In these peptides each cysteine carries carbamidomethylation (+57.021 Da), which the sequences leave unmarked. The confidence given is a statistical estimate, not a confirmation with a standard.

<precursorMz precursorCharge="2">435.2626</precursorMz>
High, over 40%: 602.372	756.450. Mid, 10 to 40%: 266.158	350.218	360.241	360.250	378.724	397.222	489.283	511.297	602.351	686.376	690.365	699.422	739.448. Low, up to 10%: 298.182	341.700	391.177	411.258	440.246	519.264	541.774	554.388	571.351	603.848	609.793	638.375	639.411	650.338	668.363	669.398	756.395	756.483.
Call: LGPLEGKR, probability 0.99
Chemical formula: C38H68N12O11 | Calculated monoisotopic mass: 868.5131 Da | Mass error: -2.8 ppm | Cleavages seen: 5 of 7 | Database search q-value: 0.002 | Observed mass: 868.511 Da | Residues the ladder does not order: G6-R8
Annotation:
ion	m/z
y6-NH3²⁺	341.70
y6²⁺	350.22
y3	360.24
y7²⁺	378.72
y4	489.28
y5	602.37
y6	699.42
y7	756.45

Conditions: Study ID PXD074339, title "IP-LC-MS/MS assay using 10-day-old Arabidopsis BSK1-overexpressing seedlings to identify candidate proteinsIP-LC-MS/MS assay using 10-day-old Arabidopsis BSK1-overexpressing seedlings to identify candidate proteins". The biological material was derived from Arabidopsis thaliana. Digestion protease: trypsin. Fragmentation by CID; spectra measured on timsTOF Pro.